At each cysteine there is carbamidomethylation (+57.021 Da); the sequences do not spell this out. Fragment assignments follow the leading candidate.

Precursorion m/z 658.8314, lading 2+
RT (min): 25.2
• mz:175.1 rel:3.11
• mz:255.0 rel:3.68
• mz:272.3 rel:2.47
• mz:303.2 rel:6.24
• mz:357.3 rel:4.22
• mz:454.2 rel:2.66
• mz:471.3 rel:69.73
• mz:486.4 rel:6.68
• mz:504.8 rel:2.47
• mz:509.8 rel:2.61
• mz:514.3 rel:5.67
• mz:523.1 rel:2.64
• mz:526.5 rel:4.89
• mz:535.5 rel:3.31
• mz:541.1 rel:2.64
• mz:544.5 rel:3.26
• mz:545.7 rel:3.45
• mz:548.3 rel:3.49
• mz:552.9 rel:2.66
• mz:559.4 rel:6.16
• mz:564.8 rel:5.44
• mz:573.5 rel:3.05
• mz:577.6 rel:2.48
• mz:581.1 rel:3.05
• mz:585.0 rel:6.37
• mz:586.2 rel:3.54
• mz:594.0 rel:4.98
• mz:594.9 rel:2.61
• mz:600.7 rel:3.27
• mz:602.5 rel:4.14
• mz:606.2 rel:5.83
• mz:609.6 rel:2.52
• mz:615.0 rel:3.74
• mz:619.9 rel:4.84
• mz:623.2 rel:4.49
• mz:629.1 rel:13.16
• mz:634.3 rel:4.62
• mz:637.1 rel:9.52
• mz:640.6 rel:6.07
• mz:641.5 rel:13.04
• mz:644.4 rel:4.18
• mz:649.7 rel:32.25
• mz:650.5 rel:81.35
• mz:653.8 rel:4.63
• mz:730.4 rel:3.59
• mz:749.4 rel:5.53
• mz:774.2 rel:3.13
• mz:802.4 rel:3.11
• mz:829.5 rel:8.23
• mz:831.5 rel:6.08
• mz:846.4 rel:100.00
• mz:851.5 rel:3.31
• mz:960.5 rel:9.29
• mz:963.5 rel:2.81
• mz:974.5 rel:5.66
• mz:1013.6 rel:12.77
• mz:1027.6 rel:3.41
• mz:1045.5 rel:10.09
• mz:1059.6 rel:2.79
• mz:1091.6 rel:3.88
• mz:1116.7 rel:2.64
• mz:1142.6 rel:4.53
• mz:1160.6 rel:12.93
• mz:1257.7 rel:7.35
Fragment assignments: y1 = 175.1, y2 = 272.3, b3 = 357.3, y4-NH3 = 454.2, y4 = 471.3, b4 = 486.4, a5 = 559.4, prec-H2O++ = 649.7, y7 = 730.4, b8-NH3 = 829.5, y8 = 831.5, b8 = 846.4, y9 = 960.5, b9 = 974.5, b10-H2O = 1027.6, b10 = 1045.5, y11 = 1160.6
Leading candidate: RAEETSGDKAPR, high, 99%
Mass error: +0.2 ppm
Intensity explained: 49%
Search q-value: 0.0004
Measured neutral mass: 1315.648 Da

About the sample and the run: The analysed material came from Pogona vitticeps. The digestion used trypsin. Recorded on Orbitrap Fusion Lumos. Fragment tolerance: 0.5 m/z.